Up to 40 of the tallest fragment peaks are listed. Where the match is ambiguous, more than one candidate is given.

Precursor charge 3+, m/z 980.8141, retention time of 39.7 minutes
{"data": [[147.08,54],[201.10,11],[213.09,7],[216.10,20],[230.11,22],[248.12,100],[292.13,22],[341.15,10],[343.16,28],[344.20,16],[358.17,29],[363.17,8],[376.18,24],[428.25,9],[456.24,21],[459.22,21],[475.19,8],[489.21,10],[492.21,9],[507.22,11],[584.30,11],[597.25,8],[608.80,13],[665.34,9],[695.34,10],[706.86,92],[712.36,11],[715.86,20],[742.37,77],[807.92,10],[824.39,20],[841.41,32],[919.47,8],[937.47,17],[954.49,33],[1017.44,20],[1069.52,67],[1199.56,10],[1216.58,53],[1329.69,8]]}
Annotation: [(147.08, "y1"), (216.10, "SQ internal"), (230.11, "y2-H2O"), (248.12, "y2"), (343.16, "b3"), (358.17, "y3-H2O"), (363.17, "YQA internal"), (376.18, "y3"), (428.25, "a4"), (456.24, "b4"), (489.21, "y4-H2O"), (492.21, "YQAE internal"), (507.22, "y4"), (584.30, "b5"), (695.34, "b6-NH3"), (712.36, "b6"), (841.41, "b7"), (937.47, "b8-NH3"), (954.49, "b8"), (1069.52, "b9"), (1199.56, "b10-NH3"), (1216.58, "b10")]
Plausible peptides: {"LDNLQQEIDFLTALYQAELSQMQTQ": "99%"}
Molecular formula: C128H202N32O45S
Error: -0.6 ppm
Explained intensity: 61%
Backbone bonds with an ion: 12 of 24
Organism: Homo sapiens
Observed mass: 2939.420 Da

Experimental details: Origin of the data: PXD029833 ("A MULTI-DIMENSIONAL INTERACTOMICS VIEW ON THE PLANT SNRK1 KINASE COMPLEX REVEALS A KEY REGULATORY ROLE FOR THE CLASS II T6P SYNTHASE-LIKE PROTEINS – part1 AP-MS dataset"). The biological source of the sample is Arabidopsis thaliana. Digestion enzyme: trypsin.